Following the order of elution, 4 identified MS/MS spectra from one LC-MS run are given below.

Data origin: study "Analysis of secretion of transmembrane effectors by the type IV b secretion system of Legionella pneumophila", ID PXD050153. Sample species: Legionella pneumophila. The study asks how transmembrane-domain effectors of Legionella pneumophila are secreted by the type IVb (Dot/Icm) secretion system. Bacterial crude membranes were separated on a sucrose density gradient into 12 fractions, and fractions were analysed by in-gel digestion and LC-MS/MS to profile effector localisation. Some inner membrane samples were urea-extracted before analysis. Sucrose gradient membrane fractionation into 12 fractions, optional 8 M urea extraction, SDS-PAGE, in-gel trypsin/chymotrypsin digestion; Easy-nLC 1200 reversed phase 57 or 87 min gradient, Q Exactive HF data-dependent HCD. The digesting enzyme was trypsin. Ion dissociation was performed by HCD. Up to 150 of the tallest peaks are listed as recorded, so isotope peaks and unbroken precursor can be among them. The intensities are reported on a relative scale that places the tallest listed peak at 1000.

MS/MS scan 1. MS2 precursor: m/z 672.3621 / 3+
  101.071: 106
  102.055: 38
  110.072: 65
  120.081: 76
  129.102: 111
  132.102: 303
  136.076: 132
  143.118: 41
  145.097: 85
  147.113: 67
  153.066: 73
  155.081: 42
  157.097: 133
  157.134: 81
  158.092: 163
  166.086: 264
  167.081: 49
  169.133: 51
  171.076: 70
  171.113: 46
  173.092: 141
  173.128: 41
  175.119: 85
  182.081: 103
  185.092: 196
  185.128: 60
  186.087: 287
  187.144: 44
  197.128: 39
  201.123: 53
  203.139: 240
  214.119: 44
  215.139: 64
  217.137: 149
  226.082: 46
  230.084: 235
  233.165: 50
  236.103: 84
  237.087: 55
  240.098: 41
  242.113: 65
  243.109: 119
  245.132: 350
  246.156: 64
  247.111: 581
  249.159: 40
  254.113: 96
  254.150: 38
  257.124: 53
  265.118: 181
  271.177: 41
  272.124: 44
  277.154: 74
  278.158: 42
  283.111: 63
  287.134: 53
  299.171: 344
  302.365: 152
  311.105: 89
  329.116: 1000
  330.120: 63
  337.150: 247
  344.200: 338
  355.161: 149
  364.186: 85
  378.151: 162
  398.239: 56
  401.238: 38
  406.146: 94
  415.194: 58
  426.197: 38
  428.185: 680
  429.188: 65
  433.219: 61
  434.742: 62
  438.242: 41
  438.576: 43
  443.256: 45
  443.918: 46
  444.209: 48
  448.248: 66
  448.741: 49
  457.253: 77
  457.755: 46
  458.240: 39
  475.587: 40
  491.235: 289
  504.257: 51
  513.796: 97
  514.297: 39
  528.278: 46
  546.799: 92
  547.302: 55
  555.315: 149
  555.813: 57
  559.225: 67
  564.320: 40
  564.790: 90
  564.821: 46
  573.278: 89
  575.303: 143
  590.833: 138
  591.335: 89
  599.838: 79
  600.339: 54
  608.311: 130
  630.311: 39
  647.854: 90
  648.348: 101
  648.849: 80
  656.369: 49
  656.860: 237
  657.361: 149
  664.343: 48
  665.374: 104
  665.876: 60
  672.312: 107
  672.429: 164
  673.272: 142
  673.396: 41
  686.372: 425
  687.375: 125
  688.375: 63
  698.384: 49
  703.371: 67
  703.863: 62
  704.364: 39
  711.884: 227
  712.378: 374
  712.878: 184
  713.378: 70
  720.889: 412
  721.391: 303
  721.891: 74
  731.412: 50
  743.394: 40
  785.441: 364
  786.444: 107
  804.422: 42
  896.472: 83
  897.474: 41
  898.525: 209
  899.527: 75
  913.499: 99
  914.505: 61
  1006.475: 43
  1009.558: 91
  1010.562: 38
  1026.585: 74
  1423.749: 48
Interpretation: QQVHHLGIITANQPSSTAL
ID confidence: good
Monoisotopic mass: 2014.0596 Da
Residues whose order the peaks leave open: V3-H5, G7-I8, P14-T17
Fragment assignments: 720.889 (b13++) | 712.378 (b13-NH3++) | 721.391 (b13++ isotope) | 132.102 (y1+) | 203.139 (y2+) | 656.860 (b12++) | 711.884 (b13-H2O++) | 712.878 (b13-NH3++ isotope) | 555.315 (b10-H2O++) | 657.361 (b12++ isotope) | 575.303 (y6+) | 590.833 (b11-H2O++) | 101.071 (a1+) | 648.348 (b12-NH3++) | 913.499 (b8+) | 513.796 (b9++) | 254.113 (internal PSS-H2O) | 1009.558 (b9-NH3+) | 647.854 (b12-H2O++) | 591.335 (b11-H2O++ isotope) | 896.472 (b8-NH3+) | 648.849 (b12-NH3++ isotope) | 599.838 (b11++) | 457.253 (b8++) | 1026.585 (b9+) | 721.891 (b13++ 2nd isotope) | 713.378 (b13-NH3++ 2nd isotope) | 448.248 (b8-H2O++) | 110.072 (H immonium) | 914.505 (b8+ isotope) | 185.128 (y2-H2O+) | 415.194 (internal TANQ) | 555.813 (b10-H2O++ isotope) | 600.339 (b11++ isotope) | 287.134 (internal TAN) | 257.124 (b2+) | 448.741 (b8-NH3++) | 444.209 (internal PSSTA) | 1423.749 (b13-NH3+) | 564.821 (b10++ isotope) | 457.755 (b8++ isotope) | 272.124 (internal PSS) | 804.422 (b15-NH3++) | 897.474 (b8-NH3+ isotope) | 240.098 (b2-NH3+) | 743.394 (b6+) | 564.320 (b10++) | 630.311 (b5+) | 514.297 (b9++ isotope) | 1010.562 (b9-NH3+ isotope)

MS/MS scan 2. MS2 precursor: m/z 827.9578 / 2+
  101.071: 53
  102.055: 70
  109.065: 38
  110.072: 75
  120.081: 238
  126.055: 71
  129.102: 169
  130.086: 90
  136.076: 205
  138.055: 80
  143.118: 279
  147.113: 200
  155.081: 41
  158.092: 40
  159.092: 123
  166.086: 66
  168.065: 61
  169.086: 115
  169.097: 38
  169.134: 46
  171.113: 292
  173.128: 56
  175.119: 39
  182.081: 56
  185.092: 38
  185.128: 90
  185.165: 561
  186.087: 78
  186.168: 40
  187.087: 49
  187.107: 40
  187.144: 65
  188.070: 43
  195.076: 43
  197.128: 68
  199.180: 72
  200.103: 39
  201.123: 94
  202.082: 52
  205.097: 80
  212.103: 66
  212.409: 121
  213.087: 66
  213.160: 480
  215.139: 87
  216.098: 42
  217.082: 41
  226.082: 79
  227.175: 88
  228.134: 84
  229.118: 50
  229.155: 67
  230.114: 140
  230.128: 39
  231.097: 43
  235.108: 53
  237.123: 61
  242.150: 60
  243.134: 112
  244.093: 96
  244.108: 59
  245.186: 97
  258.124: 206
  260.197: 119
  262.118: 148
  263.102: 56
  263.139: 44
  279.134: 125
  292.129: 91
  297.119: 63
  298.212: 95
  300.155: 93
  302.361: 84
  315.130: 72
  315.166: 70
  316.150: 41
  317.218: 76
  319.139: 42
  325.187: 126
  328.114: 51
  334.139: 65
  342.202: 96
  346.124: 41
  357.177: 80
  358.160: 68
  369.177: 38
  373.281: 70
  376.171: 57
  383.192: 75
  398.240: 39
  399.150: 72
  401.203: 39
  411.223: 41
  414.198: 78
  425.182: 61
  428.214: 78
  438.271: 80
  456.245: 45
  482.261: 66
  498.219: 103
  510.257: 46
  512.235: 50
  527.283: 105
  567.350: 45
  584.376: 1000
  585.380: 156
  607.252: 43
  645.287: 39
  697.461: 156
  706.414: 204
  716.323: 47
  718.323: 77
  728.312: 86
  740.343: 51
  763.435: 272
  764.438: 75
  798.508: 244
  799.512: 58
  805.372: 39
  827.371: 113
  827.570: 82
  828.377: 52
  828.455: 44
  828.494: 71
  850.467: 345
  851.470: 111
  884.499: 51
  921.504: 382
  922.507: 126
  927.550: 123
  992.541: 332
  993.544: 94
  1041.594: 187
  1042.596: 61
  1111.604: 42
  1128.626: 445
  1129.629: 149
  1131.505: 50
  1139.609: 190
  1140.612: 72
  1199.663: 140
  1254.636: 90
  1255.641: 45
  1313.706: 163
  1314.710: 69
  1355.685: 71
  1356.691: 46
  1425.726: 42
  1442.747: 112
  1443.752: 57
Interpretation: VLENASNETLPNLLK
ID confidence: firm
Monoisotopic mass: 1653.8938 Da
Residues whose order the peaks leave open: V1-L2, P11-N12
Fragment assignments: 584.376 (y5+) | 185.165 (a2+) | 213.160 (b2+) | 1128.626 (y10+) | 798.508 (y7+) | 147.113 (y1+) | 1041.594 (y9+) | 129.102 (y1-H2O+) | 1313.706 (y12+) | 585.380 (y5+ isotope) | 697.461 (y6+) | 1129.629 (y10+ isotope) | 1199.663 (y11+) | 325.187 (internal LPN) | 927.550 (y8+) | 260.197 (y2+) | 1442.747 (y13+) | 527.283 (b5+) | 342.202 (b3+) | 130.086 (y1-NH3+) | 357.177 (internal LEN) | 438.271 (internal LPNL) | 428.214 (internal LENA) | 315.130 (internal ENA) | 102.055 (E immonium) | 373.281 (y3+) | 1314.710 (y12+ isotope) | 297.119 (internal ENA-H2O) | 1042.596 (y9+ isotope) | 799.512 (y7+ isotope) | 1443.752 (y13+ isotope) | 510.257 (b5-NH3+) | 567.350 (y5-NH3+) | 456.245 (b4+) | 1425.726 (y13-NH3+) | 1111.604 (y10-NH3+) | 186.168 (a2+ isotope)

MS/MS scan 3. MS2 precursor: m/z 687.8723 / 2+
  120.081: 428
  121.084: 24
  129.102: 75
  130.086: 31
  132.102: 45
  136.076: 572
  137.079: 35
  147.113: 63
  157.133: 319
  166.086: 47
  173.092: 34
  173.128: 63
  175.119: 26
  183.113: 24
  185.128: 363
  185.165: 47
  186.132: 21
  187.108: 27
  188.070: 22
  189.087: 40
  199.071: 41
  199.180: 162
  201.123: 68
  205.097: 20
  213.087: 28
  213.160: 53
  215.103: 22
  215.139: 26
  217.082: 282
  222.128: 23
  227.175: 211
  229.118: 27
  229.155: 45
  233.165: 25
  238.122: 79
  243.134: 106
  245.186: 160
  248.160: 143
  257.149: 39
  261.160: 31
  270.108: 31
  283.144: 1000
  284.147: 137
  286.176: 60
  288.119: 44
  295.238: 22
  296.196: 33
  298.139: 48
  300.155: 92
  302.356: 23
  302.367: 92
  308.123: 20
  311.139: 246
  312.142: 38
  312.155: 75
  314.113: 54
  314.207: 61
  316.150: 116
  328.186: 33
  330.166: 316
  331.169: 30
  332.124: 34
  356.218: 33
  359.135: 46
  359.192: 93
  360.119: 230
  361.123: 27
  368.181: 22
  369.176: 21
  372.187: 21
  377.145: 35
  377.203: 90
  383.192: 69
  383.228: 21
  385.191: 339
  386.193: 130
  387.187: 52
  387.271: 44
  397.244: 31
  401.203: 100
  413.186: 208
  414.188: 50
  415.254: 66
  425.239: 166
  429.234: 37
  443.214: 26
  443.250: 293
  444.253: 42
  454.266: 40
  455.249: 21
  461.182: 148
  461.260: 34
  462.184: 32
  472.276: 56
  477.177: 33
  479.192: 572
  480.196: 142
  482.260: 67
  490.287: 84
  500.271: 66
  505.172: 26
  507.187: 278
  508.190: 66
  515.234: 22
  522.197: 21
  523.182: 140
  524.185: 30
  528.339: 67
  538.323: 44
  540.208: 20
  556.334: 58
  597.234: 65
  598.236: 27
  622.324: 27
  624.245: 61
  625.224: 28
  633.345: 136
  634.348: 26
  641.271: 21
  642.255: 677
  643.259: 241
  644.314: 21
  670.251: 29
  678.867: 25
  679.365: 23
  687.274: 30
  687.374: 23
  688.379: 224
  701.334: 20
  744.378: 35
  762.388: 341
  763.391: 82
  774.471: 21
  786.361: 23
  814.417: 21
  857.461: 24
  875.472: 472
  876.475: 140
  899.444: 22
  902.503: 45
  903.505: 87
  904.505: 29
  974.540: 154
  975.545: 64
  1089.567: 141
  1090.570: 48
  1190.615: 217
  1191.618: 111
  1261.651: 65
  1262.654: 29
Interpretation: LATDVIEE[+14.0157]LETK
ID confidence: good
Monoisotopic mass: 1373.7290 Da
From protein: Adenosine monophosphate-protein hydrolase SidD (sidD, Q5ZSQ2)
Protein's organism: Legionella pneumophila
Residues whose order the peaks leave open: none
Fragment assignments: 875.472 (y7+) | 185.128 (b2+) | 762.388 (y6+) | 157.133 (a2+) | 1190.615 (y10+) | 974.540 (y8+) | 248.160 (y2+) | 1089.567 (y9+) | 876.475 (y7+ isotope) | 633.345 (y5+) | 386.193 (internal IEE[+14.0157]) | 316.150 (internal TDV) | 1191.618 (y10+ isotope) | 401.203 (b4+) | 359.192 (y3-H2O+) | 377.203 (y3+) | 490.287 (y4+) | 763.391 (y6+ isotope) | 129.102 (y1-H2O+) | 383.192 (b4-H2O+) | 482.260 (b5-H2O+) | 500.271 (b5+) | 1261.651 (y11+) | 975.545 (y8+ isotope) | 147.113 (y1+) | 286.176 (b3+) | 472.276 (y4-H2O+) | 387.187 (internal ATDV) | 298.139 (internal TDV-H2O) | 1090.570 (y9+ isotope) | 288.119 (internal ATD) | 429.234 (y7-H2O++) | 744.378 (y6-H2O+) | 328.186 (internal DVI) | 270.108 (internal ATD-H2O) | 130.086 (y1-NH3+) | 1262.654 (y11+ isotope) | 622.324 (y11-H2O++) | 634.348 (y5+ isotope) | 678.867 (parent-H2O++) | 857.461 (y7-H2O+) | 679.365 (parent-H2O++ isotope) | 368.181 (internal IEE[+14.0157]-H2O) | 515.234 (internal EE[+14.0157]LE) | 186.132 (b2+ isotope)

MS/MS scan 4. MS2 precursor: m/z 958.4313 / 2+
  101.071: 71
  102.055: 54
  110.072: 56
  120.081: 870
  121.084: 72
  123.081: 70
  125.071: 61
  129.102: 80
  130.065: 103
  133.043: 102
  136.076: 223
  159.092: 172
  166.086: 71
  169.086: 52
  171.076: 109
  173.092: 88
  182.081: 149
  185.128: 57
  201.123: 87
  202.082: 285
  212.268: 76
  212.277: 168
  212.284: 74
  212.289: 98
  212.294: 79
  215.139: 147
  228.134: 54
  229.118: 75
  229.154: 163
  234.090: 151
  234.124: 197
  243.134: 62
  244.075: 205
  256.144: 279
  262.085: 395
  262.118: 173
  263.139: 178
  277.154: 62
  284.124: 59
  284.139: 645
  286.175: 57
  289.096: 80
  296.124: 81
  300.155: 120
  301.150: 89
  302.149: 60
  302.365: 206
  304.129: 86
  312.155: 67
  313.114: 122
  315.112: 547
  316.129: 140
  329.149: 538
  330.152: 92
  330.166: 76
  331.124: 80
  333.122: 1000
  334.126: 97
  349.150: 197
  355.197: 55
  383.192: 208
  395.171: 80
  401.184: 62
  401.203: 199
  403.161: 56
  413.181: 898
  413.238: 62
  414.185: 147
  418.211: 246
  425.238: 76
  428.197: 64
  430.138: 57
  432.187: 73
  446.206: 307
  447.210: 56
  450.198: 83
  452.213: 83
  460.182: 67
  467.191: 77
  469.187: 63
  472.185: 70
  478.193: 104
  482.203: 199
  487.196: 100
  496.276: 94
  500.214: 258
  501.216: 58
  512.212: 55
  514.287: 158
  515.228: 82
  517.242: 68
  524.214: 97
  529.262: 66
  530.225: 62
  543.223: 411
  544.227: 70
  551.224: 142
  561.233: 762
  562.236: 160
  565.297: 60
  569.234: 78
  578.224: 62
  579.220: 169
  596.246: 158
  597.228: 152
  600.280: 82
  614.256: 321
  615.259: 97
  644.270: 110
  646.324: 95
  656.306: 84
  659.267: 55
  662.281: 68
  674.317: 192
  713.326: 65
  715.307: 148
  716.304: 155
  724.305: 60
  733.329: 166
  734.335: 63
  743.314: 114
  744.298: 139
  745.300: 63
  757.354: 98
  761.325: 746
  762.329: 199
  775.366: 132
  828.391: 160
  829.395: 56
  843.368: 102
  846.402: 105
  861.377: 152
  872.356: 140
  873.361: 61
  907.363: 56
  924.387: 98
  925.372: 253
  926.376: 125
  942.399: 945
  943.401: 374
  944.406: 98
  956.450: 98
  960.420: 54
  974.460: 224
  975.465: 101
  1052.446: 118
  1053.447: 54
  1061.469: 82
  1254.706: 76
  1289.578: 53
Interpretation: C[+57.0215]TAIDITAQPWESNFY
ID confidence: firm
Monoisotopic mass: 1914.8458 Da
Residues whose order the peaks leave open: C1-T2, P10-W11, S13-N14
Fragment assignments: 333.122 (b3+) | 942.399 (y7+) | 413.181 (internal PWE) | 120.081 (F immonium) | 561.233 (b5+) | 761.325 (internal PWESNF) | 284.139 (internal PW) | 315.112 (b3-H2O+) | 329.149 (y2+) | 543.223 (b5-H2O+) | 262.085 (b2+) | 943.401 (y7+ isotope) | 614.256 (internal PWESN) | 446.206 (b4+) | 202.082 (internal SN) | 256.144 (internal PW-CO) | 500.214 (internal PWES) | 925.372 (y7-NH3+) | 418.211 (a4+) | 974.460 (b9+) | 136.076 (Y immonium) | 244.075 (b2-H2O+) | 762.329 (internal PWESNF isotope) | 401.203 (internal TAID) | 349.150 (internal SNF) | 234.124 (internal NF-CO) | 674.317 (b6+) | 262.118 (internal NF) | 159.092 (W immonium) | 562.236 (b5+ isotope) | 828.391 (b8-H2O+) | 234.090 (a2+) | 182.081 (y1+) | 414.185 (internal PWE isotope) | 215.139 (internal IT) | 316.129 (internal WE) | 775.366 (b7+) | 926.376 (y7-NH3+ isotope) | 313.114 (internal ESN-H2O) | 300.155 (internal AID) | 1052.446 (y8-H2O+) | 846.402 (b8+) | 478.193 (internal ESNF) | 133.043 (a1+) | 975.465 (b9+ isotope) | 956.450 (b9-H2O+) | 757.354 (b7-H2O+) | 924.387 (y7-H2O+) | 944.406 (y7+ 2nd isotope) | 615.259 (internal PWESN isotope) | 334.126 (b3+ isotope) | 646.324 (a6+) | 330.152 (y2+ isotope) | 301.150 (internal TAQ) | 173.092 (internal TA) | 201.123 (internal ID-CO) | 656.306 (b6-H2O+) | 331.124 (internal ESN) | 395.171 (internal PWE-H2O) | 330.166 (internal DIT) | 229.118 (internal ID) | 121.084 (F immonium isotope) | 101.071 (Q immonium) | 544.227 (b5-H2O+ isotope) | 312.155 (internal DIT-H2O) | 428.197 (b4-H2O+) | 413.238 (internal AIDI) | 530.225 (y4+) | 501.216 (internal PWES isotope) | 286.175 (internal TAI) | 185.128 (internal AI) | 829.395 (b8-H2O+ isotope) | 447.210 (b4+ isotope) | 403.161 (internal WES) | 512.212 (y4-H2O+) | 659.267 (y5+) | 1053.447 (y8-H2O+ isotope) | 102.055 (E immonium)